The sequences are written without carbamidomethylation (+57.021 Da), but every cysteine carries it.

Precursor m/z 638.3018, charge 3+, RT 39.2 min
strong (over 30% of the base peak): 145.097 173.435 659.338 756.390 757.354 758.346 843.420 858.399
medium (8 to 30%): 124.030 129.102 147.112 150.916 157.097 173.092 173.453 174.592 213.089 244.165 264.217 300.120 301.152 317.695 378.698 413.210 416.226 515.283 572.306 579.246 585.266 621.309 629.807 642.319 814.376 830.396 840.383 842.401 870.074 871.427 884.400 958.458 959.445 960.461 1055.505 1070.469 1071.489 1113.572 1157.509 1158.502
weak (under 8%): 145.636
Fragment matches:
m/z 757.354: b7
m/z 756.390: y8
m/z 858.399: b8
m/z 659.338: y7
m/z 843.420: y9
m/z 145.097: a2
m/z 958.458: y10
m/z 1070.469: b10
m/z 572.306: y6
m/z 378.698: y8++
m/z 416.226: b4
m/z 244.165: y2
m/z 213.089: internal PD
m/z 830.396: a8
m/z 129.102: y1-H2O
m/z 300.120: internal PDS
m/z 840.383: b8-H2O
m/z 515.283: y5
m/z 1157.509: b11
m/z 642.319: b6
m/z 173.092: b2
m/z 413.210: y9-H2O++
m/z 1055.505: y11
m/z 147.112: y1
m/z 157.097: y3-H2O++
Best hit: TASRPEDTPDSPSGPSSPK
How sure: secure
Chemical formula: C78H125N23O33 | Theoretical neutral mass: 1911.8810 Da | Error: +1.3 ppm | Cleavages seen: 13 of 18 | From protein: F-actin-uncapping protein LRRC16A (Carmil1, Q6EDY6) | Species: Mus musculus | Order not fixed by the main ion series: T1-A2, S3-R4, P5-E6, P15-S17

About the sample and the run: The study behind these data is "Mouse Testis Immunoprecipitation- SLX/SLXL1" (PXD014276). The sample was taken from Mus musculus. Experimental condition: material: testis lysate; treatment: SLX/SLXL1 antibody immunoprecipitation. Digestion: trypsin. The experiment used HCD for fragmentation.